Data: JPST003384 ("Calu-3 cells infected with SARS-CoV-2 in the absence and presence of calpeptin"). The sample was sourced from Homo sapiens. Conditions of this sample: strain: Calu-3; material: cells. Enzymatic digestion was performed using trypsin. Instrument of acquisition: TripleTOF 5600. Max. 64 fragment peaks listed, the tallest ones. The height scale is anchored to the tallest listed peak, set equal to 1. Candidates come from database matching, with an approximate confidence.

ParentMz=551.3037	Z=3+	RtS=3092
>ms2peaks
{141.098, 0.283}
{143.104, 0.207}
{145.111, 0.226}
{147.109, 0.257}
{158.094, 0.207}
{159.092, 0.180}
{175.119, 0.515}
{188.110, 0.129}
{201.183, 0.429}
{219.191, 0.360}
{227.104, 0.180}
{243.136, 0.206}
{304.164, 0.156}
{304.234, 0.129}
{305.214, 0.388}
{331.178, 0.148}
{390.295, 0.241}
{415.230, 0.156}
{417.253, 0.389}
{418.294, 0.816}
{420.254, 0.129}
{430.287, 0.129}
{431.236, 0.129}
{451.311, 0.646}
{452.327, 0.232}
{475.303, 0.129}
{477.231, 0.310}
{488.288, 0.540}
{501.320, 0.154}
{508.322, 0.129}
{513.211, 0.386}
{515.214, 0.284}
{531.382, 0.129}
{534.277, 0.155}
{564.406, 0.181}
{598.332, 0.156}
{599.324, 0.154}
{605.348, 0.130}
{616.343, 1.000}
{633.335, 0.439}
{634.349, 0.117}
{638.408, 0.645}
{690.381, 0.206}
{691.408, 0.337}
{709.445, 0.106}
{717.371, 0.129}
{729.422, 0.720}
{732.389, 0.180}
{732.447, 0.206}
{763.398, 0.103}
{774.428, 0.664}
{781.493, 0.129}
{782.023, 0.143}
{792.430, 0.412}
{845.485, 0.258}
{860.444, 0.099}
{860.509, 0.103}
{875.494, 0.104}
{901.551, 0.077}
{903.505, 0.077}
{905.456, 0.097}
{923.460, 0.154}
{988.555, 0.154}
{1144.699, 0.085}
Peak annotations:
y1 +R	175.119
y2 +E	304.164
y3 +I	417.253
y4 +A	488.288
y5 +Q	616.343
y6 +L	729.422
b1 +(+304.21)-I	418.294
b5	792.430
y1-NH3	158.094
y5-H2O	598.332
y5-NH3	599.324
b5-H2O	774.428
b6-H2O	905.456
a1	390.295
cleaved tag	305.214
Likeliest peptide: (+304.21)-ITDGTMLQAIER
Probability: 0.99
Could also be: -
Elemental formula: C63[13C]7H122N19[15N]O23S
Calculated mass: 1650.8918 Da
Error: -1.5 ppm
Intensity explained: 39%
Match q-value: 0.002
Residues whose order the peaks leave open: T2-T5